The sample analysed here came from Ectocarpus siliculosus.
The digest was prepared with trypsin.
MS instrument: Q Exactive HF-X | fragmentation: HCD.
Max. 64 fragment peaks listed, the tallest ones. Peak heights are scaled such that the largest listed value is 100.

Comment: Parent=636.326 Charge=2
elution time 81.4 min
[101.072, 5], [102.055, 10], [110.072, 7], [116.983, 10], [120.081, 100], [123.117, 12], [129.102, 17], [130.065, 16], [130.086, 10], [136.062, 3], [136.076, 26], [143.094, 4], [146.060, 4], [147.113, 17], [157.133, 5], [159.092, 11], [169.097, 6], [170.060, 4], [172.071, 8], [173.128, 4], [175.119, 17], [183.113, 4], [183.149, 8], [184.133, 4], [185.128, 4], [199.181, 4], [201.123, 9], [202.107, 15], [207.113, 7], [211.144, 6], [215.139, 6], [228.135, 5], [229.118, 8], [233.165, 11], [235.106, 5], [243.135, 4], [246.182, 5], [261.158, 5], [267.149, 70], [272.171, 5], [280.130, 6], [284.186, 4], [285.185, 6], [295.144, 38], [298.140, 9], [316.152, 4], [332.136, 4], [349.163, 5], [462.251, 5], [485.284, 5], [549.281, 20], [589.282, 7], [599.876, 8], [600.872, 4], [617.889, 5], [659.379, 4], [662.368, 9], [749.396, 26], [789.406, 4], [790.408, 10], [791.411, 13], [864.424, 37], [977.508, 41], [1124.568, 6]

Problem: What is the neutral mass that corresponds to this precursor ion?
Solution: 1270.637 Da, which is the difference m/z − 1.00728 multiplied by 2.

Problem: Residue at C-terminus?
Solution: Arginine (R)

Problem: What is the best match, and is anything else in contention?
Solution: FFLDSLSIC(pam)R
Estimated confidence: 90%

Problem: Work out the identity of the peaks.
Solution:
| m/z | ion |
|---|---|
| 175.12 | y1 |
| 349.16 | y2 |
| 462.25 | y3 |
| 549.28 | y4 |
| 662.37 | y5 |
| 749.40 | y6 |
| 864.42 | y7 |
| 977.51 | y8 |
| 1124.57 | y9 |
| 295.14 | b2 |
| 332.14 | y2-NH3 |
| 267.15 | a2 |
| 173.13 | int SL-CO |
| 183.11 | int SL-H2O |
| 201.12 | int SL |
| 229.12 | int LD |
| 233.17 | int FL-CO |
| 261.16 | int FL |
| 298.14 | int LDS-H2O |
| 316.15 | int LDS |
| 120.08 | immonium F |

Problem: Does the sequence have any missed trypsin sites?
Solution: No, none.

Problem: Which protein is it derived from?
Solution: Kynurenine 3-Monooxygenase (Esi_0212_0023, D7FRA5), residues 103 to 112.

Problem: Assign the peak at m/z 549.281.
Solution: mz=549.281; ion=y4; description=the last 4 residues (SICR), charge 1+

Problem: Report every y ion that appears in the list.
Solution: y1, y2, y3, y4, y5, y6, y7, y8 and y9.